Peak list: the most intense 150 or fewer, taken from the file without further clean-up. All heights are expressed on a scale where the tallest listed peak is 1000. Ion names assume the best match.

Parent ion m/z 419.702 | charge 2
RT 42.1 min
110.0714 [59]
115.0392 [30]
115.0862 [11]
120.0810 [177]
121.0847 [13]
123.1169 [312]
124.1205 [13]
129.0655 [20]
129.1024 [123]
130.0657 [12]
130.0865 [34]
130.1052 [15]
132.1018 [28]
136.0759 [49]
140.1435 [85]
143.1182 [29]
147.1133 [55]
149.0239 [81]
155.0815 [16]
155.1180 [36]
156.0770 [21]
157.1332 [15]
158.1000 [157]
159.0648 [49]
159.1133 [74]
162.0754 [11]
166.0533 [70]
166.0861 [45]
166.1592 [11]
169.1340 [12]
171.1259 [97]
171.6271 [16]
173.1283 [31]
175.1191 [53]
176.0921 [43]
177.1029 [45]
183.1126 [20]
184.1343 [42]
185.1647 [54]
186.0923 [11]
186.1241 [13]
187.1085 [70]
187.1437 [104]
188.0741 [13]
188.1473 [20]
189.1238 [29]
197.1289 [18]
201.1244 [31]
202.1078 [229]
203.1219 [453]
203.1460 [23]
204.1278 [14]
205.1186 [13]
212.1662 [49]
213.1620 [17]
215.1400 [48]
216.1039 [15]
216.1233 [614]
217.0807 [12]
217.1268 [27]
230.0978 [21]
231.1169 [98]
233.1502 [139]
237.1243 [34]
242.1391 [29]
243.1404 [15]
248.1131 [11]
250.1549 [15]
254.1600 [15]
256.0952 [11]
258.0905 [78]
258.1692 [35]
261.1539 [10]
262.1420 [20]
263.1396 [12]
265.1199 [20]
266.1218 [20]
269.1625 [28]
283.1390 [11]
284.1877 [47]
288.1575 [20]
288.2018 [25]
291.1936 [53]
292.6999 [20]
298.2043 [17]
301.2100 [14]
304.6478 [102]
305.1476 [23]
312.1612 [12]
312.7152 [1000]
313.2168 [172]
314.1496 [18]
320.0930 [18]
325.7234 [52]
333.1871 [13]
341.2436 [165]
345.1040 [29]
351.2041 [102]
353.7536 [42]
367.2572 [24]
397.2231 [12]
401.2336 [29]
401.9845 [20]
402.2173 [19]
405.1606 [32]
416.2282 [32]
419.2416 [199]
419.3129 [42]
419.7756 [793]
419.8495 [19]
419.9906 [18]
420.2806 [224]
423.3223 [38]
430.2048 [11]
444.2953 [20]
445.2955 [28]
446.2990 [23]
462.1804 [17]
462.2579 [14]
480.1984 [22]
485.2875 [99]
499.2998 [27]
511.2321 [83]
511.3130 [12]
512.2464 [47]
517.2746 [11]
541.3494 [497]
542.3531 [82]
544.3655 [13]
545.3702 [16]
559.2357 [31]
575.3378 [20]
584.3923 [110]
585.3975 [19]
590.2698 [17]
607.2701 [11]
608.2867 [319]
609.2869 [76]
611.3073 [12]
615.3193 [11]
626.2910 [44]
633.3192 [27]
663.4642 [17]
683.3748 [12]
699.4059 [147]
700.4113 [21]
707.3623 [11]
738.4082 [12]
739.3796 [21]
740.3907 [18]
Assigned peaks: 147.1133 = y1 +K | 351.2041 = y3 +FG | 511.2321 = y4 +C(+57.02) | 608.2867 = y5 +P | 304.6478 = y5++ | 707.3623 = y6 +V | 231.1169 = b2 +MV | 129.1024 = y1-H2O | 130.0865 = y1-NH3 | 186.1241 = y2-H2O | 187.1085 = y2-NH3 | 203.1219 = a2 | 120.0810 = Imm-F | 121.0847 = Imm-F 13C | 130.1052 = y1-H2O 13C | 204.1278 = a2 13C | 305.1476 = y5++ 13C | 609.2869 = y5 13C
Call: MVPC(+57.02)FGK
Probability correct: 0.40

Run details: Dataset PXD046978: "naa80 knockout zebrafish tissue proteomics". Material from Danio rerio was analysed. Conditions of this sample: material: gut; genotype: wild type. Proteins were digested with trypsin. Acquisition details: instrument Orbitrap Exploris 480, fragmentation HCD.